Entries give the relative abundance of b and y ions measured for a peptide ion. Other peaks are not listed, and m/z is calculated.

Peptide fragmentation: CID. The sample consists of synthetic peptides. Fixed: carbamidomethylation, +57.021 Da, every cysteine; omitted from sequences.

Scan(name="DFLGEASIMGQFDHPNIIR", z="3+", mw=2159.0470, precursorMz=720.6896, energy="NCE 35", data=[(201.147, 1, "y3(2+)"), (258.169, 1, "y4(2+)"), (263.103, 8, "b2"), (288.203, 1, "y2"), (375.224, 1, "y6(2+)"), (376.187, 6, "b3"), (401.287, 1, "y3"), (432.738, 1, "y7(2+)"), (433.208, 2, "b4"), (506.272, 2, "y8(2+)"), (515.330, 1, "y4"), (562.251, 7, "b5"), (570.301, 2, "y9(2+)"), (598.812, 15, "y10(2+)"), (612.383, 3, "y5"), (664.332, 15, "y11(2+)"), (749.442, 2, "y6"), (764.390, 26, "y13(2+)"), (774.843, 1, "b14(2+)"), (799.909, 38, "y14(2+)"), (823.369, 1, "b15(2+)"), (833.404, 3, "b8"), (864.430, 17, "y15(2+)"), (864.469, 17, "y7"), (880.391, 1, "b16(2+)"), (892.941, 100, "y16(2+)"), (949.483, 44, "y17(2+)"), (964.444, 4, "b9"), (993.475, 1, "b18(2+)"), (1011.537, 1, "y8"), (1021.466, 1, "b10"), (1139.596, 1, "y9"), (1149.525, 1, "b11"), (1196.617, 1, "y10"), (1296.593, 1, "b12"), (1327.658, 1, "y11"), (1411.620, 1, "b13")])

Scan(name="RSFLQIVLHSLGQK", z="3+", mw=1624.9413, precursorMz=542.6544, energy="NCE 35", data=[(196.108, 2, "b3(2+)"), (223.142, 4, "y4(2+)"), (244.140, 25, "b2"), (252.650, 4, "b4(2+)"), (275.171, 7, "y2"), (316.679, 41, "b5(2+)"), (332.193, 15, "y3"), (335.188, 35, "y6(2+)"), (373.221, 33, "b6(2+)"), (391.209, 18, "b3"), (391.730, 39, "y7(2+)"), (422.756, 45, "b7(2+)"), (441.264, 33, "y8(2+)"), (445.277, 19, "y4"), (479.298, 41, "b8(2+)"), (532.309, 87, "y5"), (561.835, 4, "y10(2+)"), (591.343, 29, "b10(2+)"), (618.377, 5, "y11(2+)"), (632.352, 83, "b5"), (647.885, 20, "b11(2+)"), (669.368, 92, "y6"), (676.396, 34, "b12(2+)"), (691.911, 24, "y12(2+)"), (735.427, 10, "y13(2+)"), (740.425, 62, "b13(2+)"), (745.436, 100, "b6"), (782.452, 91, "y7"), (844.504, 48, "b7"), (881.520, 31, "y8"), (957.588, 32, "b8"), (994.604, 9, "y9"), (1094.647, 2, "b9"), (1122.663, 1, "y10"), (1181.679, 1, "b10")])

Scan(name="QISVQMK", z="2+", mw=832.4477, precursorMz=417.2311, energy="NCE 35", data=[(147.113, 40, "y1"), (242.150, 7, "b2"), (253.144, 1, "y4(2+)"), (278.153, 31, "y2"), (296.660, 18, "y5(2+)"), (329.182, 1, "b3"), (353.202, 6, "y6(2+)"), (406.212, 100, "y3"), (428.250, 1, "b4"), (505.280, 17, "y4"), (556.309, 24, "b5"), (592.312, 73, "y5"), (687.349, 36, "b6"), (705.396, 3, "y6")])

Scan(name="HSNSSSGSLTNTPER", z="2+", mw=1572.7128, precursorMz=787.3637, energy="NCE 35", data=[(225.098, 10, "b2"), (304.162, 2, "y2"), (329.133, 1, "b7(2+)"), (339.141, 6, "b3"), (401.214, 35, "y3"), (426.173, 6, "b4"), (429.191, 1, "b9(2+)"), (459.238, 3, "y8(2+)"), (502.262, 24, "y4"), (513.205, 6, "b5"), (574.781, 1, "y11(2+)"), (587.260, 1, "b12(2+)"), (600.237, 10, "b6"), (616.305, 21, "y5"), (618.297, 1, "y12(2+)"), (657.259, 6, "b7"), (675.318, 1, "y13(2+)"), (717.353, 42, "y6"), (718.834, 17, "y14(2+)"), (744.291, 10, "b8"), (830.437, 22, "y7"), (857.375, 18, "b9"), (917.469, 16, "y8"), (958.422, 10, "b10"), (974.490, 51, "y9"), (1061.522, 52, "y10"), (1072.465, 22, "b11"), (1148.554, 37, "y11"), (1173.513, 25, "b12"), (1235.586, 55, "y12"), (1270.566, 1, "b13"), (1349.629, 100, "y13"), (1399.608, 14, "b14"), (1436.661, 49, "y14")])

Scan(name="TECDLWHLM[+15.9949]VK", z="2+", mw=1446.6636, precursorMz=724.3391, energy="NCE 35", data=[(231.098, 6, "b2"), (246.181, 5, "y2"), (322.183, 1, "y5(2+)"), (391.128, 4, "b3"), (393.217, 18, "y3"), (415.223, 4, "y6(2+)"), (506.155, 45, "b4"), (506.301, 45, "y4"), (528.234, 1, "b8(2+)"), (529.279, 2, "y8(2+)"), (609.294, 100, "y9(2+)"), (619.239, 13, "b5"), (643.360, 69, "y5"), (651.286, 2, "b10(2+)"), (673.815, 14, "y10(2+)"), (805.319, 14, "b6"), (829.439, 60, "y6"), (942.377, 50, "b7"), (942.523, 50, "y7"), (1055.462, 23, "b8"), (1057.550, 20, "y8"), (1202.497, 13, "b9"), (1217.581, 21, "y9"), (1301.565, 15, "b10"), (1346.623, 1, "y10")])

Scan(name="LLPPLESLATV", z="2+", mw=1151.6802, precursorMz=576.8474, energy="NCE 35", data=[(219.134, 29, "y2"), (227.175, 29, "b2"), (290.171, 9, "y3"), (403.255, 7, "y4"), (421.281, 3, "b4"), (490.287, 71, "y5"), (534.365, 33, "b5"), (619.330, 14, "y6"), (663.408, 100, "b6"), (732.414, 1, "y7"), (750.440, 4, "b7"), (829.467, 3, "y8"), (863.524, 16, "b8"), (926.519, 31, "y9"), (934.561, 40, "b9"), (1035.609, 20, "b10"), (1039.603, 1, "y10")])

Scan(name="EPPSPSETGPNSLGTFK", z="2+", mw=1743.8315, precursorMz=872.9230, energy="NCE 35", data=[(294.181, 6, "y2"), (395.229, 6, "y3"), (411.187, 1, "b4"), (452.250, 20, "y4"), (508.240, 1, "b5"), (511.269, 1, "y10(2+)"), (565.334, 11, "y5"), (652.366, 10, "y6"), (667.833, 100, "y13(2+)"), (711.349, 1, "y14(2+)"), (724.315, 1, "b7"), (759.875, 49, "y15(2+)"), (766.409, 2, "y7"), (808.402, 10, "y16(2+)"), (825.362, 1, "b8"), (863.462, 30, "y8"), (882.384, 1, "b9"), (920.484, 57, "y9"), (1021.531, 41, "y10"), (1093.480, 1, "b11"), (1150.574, 17, "y11"), (1180.512, 1, "b12"), (1237.606, 5, "y12"), (1293.596, 1, "b13"), (1334.659, 27, "y13"), (1350.617, 1, "b14"), (1421.691, 3, "y14"), (1518.743, 5, "y15"), (1598.733, 1, "b16")])

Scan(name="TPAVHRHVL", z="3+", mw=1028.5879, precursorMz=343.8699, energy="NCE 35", data=[(132.102, 2, "y1"), (199.108, 3, "b2"), (231.170, 2, "y2"), (253.640, 1, "b5(2+)"), (262.669, 1, "y4(2+)"), (270.145, 1, "b3"), (331.198, 3, "y5(2+)"), (368.229, 1, "y3"), (369.213, 1, "b4"), (380.732, 5, "y6(2+)"), (400.220, 8, "b7(2+)"), (416.251, 48, "y7(2+)"), (449.754, 12, "b8(2+)"), (464.777, 100, "y8(2+)"), (506.272, 1, "b5"), (524.330, 1, "y4"), (661.389, 1, "y5"), (662.373, 1, "b6"), (760.458, 1, "y6"), (799.432, 1, "b7"), (831.495, 1, "y7")])

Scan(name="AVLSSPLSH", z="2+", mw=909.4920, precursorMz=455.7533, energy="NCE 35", data=[(156.077, 66, "y1"), (171.113, 27, "b2"), (227.126, 6, "y4(2+)"), (243.109, 66, "y2"), (284.197, 20, "b3"), (314.158, 3, "y6(2+)"), (356.193, 18, "y3"), (370.701, 58, "y7(2+)"), (371.229, 58, "b4"), (420.235, 8, "y8(2+)"), (540.278, 23, "y5"), (555.314, 31, "b6"), (627.310, 50, "y6"), (668.398, 100, "b7"), (740.394, 92, "y7"), (755.430, 17, "b8")])

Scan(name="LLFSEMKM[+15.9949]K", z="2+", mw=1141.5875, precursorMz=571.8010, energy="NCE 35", data=[(227.175, 13, "b2"), (277.145, 1, "y4(2+)"), (294.148, 6, "y2"), (341.667, 2, "y5(2+)"), (374.244, 7, "b3"), (385.183, 5, "y6(2+)"), (422.243, 6, "y3"), (425.231, 7, "b7(2+)"), (458.717, 47, "y7(2+)"), (461.276, 4, "b4"), (498.748, 18, "b8(2+)"), (515.259, 35, "y8(2+)"), (553.284, 100, "y4"), (590.318, 5, "b5"), (682.326, 11, "y5"), (721.359, 3, "b6"), (769.358, 22, "y6"), (849.454, 3, "b7"), (916.427, 35, "y7"), (996.489, 8, "b8"), (1029.511, 2, "y8")])

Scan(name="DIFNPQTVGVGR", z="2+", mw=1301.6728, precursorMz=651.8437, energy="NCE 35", data=[(229.118, 15, "b2"), (232.140, 16, "y2"), (294.677, 1, "y6(2+)"), (331.209, 12, "y3"), (376.187, 11, "b3"), (388.230, 62, "y4"), (407.233, 29, "y8(2+)"), (464.254, 14, "y9(2+)"), (487.299, 19, "y5"), (490.230, 50, "b4"), (537.788, 35, "y10(2+)"), (587.282, 38, "b5"), (588.346, 24, "y6"), (594.330, 11, "y11(2+)"), (715.341, 13, "b6"), (716.405, 21, "y7"), (813.458, 100, "y8"), (816.389, 10, "b7"), (915.457, 20, "b8"), (927.501, 26, "y9"), (972.479, 6, "b9"), (1071.547, 11, "b10"), (1074.569, 11, "y10"), (1128.568, 9, "b11")])

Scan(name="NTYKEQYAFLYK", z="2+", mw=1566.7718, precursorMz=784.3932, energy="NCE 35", data=[(310.176, 22, "y2"), (379.161, 13, "b3"), (423.260, 17, "y3"), (464.214, 3, "b7(2+)"), (466.747, 1, "y7(2+)"), (499.733, 5, "b8(2+)"), (507.256, 8, "b4"), (570.329, 27, "y4"), (573.267, 9, "b9(2+)"), (595.316, 20, "y9(2+)"), (629.809, 7, "b10(2+)"), (636.299, 17, "b5"), (641.366, 19, "y5"), (676.848, 55, "y10(2+)"), (711.340, 5, "b11(2+)"), (727.372, 29, "y11(2+)"), (764.357, 15, "b6"), (804.429, 23, "y6"), (927.421, 7, "b7"), (932.488, 32, "y7"), (998.458, 14, "b8"), (1061.530, 100, "y8"), (1145.526, 18, "b9"), (1189.625, 41, "y9"), (1258.610, 32, "b10"), (1352.688, 18, "y10"), (1421.674, 14, "b11"), (1453.736, 1, "y11")])

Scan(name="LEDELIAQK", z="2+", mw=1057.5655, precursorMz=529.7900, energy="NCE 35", data=[(230.150, 1, "y4(2+)"), (243.134, 28, "b2"), (275.171, 3, "y2"), (346.208, 27, "y3"), (351.213, 1, "y6(2+)"), (358.161, 7, "b3"), (408.727, 1, "y7(2+)"), (459.293, 19, "y4"), (473.248, 1, "y8(2+)"), (487.203, 7, "b4"), (572.377, 13, "y5"), (600.288, 11, "b5"), (701.419, 9, "y6"), (713.372, 15, "b6"), (784.409, 4, "b7"), (816.446, 100, "y7"), (912.467, 7, "b8"), (945.489, 7, "y8")])